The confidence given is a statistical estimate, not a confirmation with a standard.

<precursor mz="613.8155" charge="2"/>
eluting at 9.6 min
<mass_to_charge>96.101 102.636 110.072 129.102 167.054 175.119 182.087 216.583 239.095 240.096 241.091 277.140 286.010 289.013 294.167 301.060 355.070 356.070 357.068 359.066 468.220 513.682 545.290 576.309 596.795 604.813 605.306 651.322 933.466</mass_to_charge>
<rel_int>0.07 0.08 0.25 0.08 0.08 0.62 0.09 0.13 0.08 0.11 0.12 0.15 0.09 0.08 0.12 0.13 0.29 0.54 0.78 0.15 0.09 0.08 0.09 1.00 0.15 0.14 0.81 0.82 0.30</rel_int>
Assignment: HRELDGSGTVR (strong)
Mods: none
Elemental formula: C49H83N19O18
Theoretical neutral mass: 1225.6163 Da
Cleavages seen: 4 of 10
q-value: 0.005
Protein: Dimethyladenosine transferase (FRAAL4043, Q0RII3)
Position in protein: 36-46
Taxon: Frankia alni
Measured neutral mass: 1225.616 Da
Ions assigned: 110.072 is H immonium; 175.119 is y1; 277.140 is b2-NH3; 294.167 is b2; 468.220 is b9-H2O++; 545.290 is y10++; 576.309 is y6; 604.813 is p-H2O++; 605.306 is p-NH3++; 651.322 is b5; 933.466 is y9

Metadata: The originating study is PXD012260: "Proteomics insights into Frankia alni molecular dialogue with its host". Sampled organism(s): Frankia alni ACN14a. The sample: strain: ACN14a. Digest: trypsin. The data come from Q Exactive.